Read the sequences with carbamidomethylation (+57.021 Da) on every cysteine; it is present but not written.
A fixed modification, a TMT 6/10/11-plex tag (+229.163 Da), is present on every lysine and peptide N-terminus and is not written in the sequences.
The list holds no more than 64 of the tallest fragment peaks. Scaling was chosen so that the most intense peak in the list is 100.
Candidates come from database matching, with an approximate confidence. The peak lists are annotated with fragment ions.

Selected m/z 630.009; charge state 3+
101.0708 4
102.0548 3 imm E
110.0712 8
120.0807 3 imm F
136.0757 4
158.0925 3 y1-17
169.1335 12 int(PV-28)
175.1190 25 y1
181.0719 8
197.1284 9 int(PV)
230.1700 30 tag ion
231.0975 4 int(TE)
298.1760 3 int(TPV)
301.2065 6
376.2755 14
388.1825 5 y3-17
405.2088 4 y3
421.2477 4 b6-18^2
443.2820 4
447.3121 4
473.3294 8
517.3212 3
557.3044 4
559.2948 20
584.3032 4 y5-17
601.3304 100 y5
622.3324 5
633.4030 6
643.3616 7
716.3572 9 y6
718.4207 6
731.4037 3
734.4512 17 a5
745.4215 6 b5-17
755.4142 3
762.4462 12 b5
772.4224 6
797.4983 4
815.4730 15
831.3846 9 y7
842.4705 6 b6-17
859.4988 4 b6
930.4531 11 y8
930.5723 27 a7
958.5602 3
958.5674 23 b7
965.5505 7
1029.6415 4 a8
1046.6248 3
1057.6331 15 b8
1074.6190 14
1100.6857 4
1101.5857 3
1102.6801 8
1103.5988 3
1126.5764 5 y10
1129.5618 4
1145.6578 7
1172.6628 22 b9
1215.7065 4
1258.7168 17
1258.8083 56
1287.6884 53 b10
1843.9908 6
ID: GR(+14.02)GFTPVVDDPVTER
Confidence in the match: 75%
Neutral mass: 1887.005 Da

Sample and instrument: In terms of species, the sample is from Homo sapiens. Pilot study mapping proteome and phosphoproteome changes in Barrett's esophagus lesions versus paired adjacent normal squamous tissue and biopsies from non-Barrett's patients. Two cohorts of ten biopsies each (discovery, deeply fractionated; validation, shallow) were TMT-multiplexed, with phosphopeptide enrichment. The sample: material: esophageal biopsy; multiplexed: Barrett's esophagus, paired adjacent normal and non-Barrett's control biopsies. The protease here was trypsin. MS used: Q Exactive HF-X. Processing: isotope clusters collapsed and converted to charge 1; other peaks left as measured.